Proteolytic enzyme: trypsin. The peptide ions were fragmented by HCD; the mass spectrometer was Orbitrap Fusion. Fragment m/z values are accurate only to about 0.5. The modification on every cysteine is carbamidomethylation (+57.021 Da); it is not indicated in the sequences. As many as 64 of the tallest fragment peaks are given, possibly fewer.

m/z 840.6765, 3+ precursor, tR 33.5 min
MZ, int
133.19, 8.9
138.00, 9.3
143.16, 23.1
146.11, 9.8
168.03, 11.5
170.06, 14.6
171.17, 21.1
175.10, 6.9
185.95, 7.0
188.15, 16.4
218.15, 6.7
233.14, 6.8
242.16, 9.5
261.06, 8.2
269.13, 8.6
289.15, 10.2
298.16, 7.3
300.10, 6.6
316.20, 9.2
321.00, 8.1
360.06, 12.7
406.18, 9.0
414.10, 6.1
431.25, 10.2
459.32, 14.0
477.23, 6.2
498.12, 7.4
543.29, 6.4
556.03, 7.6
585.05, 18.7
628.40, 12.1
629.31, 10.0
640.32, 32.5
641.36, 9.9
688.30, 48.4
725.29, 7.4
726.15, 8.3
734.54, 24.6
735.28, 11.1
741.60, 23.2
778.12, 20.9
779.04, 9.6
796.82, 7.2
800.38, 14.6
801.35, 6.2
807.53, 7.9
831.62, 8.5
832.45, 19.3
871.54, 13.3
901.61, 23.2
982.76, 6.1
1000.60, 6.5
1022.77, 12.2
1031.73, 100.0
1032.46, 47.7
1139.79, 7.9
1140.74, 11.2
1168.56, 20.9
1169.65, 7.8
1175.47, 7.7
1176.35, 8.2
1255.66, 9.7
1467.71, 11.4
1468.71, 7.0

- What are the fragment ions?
  a2 at 143.16, b2 at 171.17, y1 at 175.10, b3 at 242.16, y5++ at 321.00, y3 at 406.18, a5 at 431.25, b5 at 459.32, y4 at 543.29, y10++ at 585.05, y11++ at 628.40, y5 at 640.32, y5 isotope at 641.36, y18+++ at 688.30, y13++ at 734.54, y19+++ at 741.60, y14++ at 778.12, y6 at 800.38, y6 isotope at 801.35, y7 at 871.54, y16++ at 901.61, y8 at 1000.60, y18++ at 1031.73, y10 at 1168.56, y10 isotope at 1169.65, y21++ at 1175.47, y11 at 1255.66, y13 at 1467.71, y13 isotope at 1468.71

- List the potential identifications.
  AVAGCPYSCSPDSPAEACPHCAR, near certain, 99%